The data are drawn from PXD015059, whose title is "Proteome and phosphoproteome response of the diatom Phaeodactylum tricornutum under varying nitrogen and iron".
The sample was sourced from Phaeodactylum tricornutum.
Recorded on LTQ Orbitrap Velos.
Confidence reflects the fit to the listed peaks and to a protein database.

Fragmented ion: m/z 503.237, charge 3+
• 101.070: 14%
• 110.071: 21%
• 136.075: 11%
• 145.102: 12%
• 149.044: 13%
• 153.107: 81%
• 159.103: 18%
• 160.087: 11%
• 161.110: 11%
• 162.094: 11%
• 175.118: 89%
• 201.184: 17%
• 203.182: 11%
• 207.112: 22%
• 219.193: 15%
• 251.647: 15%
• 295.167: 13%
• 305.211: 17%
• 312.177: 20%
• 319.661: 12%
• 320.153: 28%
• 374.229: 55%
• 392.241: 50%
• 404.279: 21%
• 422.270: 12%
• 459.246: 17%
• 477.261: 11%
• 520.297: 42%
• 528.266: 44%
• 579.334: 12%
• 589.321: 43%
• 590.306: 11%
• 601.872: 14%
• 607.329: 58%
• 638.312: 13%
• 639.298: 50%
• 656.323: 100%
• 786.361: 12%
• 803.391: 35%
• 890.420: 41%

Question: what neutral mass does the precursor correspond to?
1506.689 Da, which is the difference m/z − 1.00728 multiplied by 3.

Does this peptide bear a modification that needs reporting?
Yes. Present: an iTRAQ 8-plex tag on the N-terminus and phosphorylation on S6.

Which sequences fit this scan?
#1 [iTRAQ8plex]-SQSFQS[Phospho]FHR (confident, 99%)

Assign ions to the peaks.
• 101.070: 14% [imm(Q)]
• 110.071: 21% [imm(H)]
• 136.075: 11% [unknown]
• 145.102: 12% [unknown]
• 149.044: 13% [unknown]
• 153.107: 81% [unknown]
• 159.103: 18% [unknown]
• 160.087: 11% [unknown]
• 161.110: 11% [unknown]
• 162.094: 11% [unknown]
• 175.118: 89% [y1]
• 201.184: 17% [unknown]
• 203.182: 11% [unknown]
• 207.112: 22% [unknown]
• 219.193: 15% [unknown]
• 251.647: 15% [unknown]
• 295.167: 13% [unknown]
• 305.211: 17% [tag ion]
• 312.177: 20% [y2]
• 319.661: 12% [unknown]
• 320.153: 28% [unknown]
• 374.229: 55% [unknown]
• 392.241: 50% [b1]
• 404.279: 21% [unknown]
• 422.270: 12% [unknown]
• 459.246: 17% [y3]
• 477.261: 11% [unknown]
• 520.297: 42% [b2]
• 528.266: 44% [y4-H3PO4]
• 579.334: 12% [a3]
• 589.321: 43% [b3-H2O]
• 590.306: 11% [b3-NH3]
• 601.872: 14% [unknown]
• 607.329: 58% [b3]
• 638.312: 13% [unknown]
• 639.298: 50% [unknown]
• 656.323: 100% [y5-H3PO4]
• 786.361: 12% [unknown]
• 803.391: 35% [y6-H3PO4]
• 890.420: 41% [y7-H3PO4]

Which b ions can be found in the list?
b1, b2 and b3.

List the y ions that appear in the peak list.
y1, y2 and y3.